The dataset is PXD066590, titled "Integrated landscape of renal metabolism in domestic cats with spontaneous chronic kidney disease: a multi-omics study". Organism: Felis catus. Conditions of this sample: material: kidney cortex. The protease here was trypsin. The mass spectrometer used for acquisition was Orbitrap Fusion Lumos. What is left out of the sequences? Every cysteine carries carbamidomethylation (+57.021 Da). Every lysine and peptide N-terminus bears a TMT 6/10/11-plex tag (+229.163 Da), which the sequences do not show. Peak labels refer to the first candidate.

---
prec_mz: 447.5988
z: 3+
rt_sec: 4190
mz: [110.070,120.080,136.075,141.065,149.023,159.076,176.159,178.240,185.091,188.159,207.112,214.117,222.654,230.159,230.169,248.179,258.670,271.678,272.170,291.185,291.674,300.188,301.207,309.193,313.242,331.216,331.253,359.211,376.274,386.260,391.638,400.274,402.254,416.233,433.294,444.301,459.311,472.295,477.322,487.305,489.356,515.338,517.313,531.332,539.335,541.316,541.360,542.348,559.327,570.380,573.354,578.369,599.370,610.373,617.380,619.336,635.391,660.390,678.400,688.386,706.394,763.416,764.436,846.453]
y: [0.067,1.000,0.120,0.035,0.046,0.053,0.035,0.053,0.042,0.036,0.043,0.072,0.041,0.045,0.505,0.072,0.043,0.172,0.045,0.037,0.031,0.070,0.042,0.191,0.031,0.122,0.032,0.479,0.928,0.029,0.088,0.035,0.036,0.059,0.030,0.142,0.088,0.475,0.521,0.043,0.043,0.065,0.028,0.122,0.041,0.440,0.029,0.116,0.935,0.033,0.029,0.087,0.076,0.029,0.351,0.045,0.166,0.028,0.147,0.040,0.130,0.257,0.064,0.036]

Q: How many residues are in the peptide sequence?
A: The peptide is 8 residues long.

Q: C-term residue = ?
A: It is lysine (K).

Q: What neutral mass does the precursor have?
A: In daltons, 1339.775, from (m/z − 1.00728) × 3.

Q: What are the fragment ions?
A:
| m/z | ion |
|---|---|
| 120.080 | Imm-F |
| 559.327 | b3 |
| 376.274 | y1 |
| 477.322 | y2 |
| 230.169 | intact tag |
| 359.211 | b1 |
| 472.295 | b2 |
| 541.316 | b3-18 |
| 617.380 | y4-18 |
| 763.416 | b5 |
| 309.193 | y4-18(2+) |
| 635.391 | y4 |
| 678.400 | a4 |
| 444.301 | a2 |
| 706.394 | b4 |
| 331.216 | a1 |
| 531.332 | a3 |
| 459.311 | y2-18 |
| 578.369 | y3 |
| 159.076 | internal GT |
| 230.159 | y2-18(2+) |
| 688.386 | b4-18 |
| 846.453 | b6-18 |
| 141.065 | internal GT-18 |

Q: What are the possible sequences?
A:
1) EISFGTTK (99%)

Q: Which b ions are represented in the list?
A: b1, b2, b3, b4 and b5.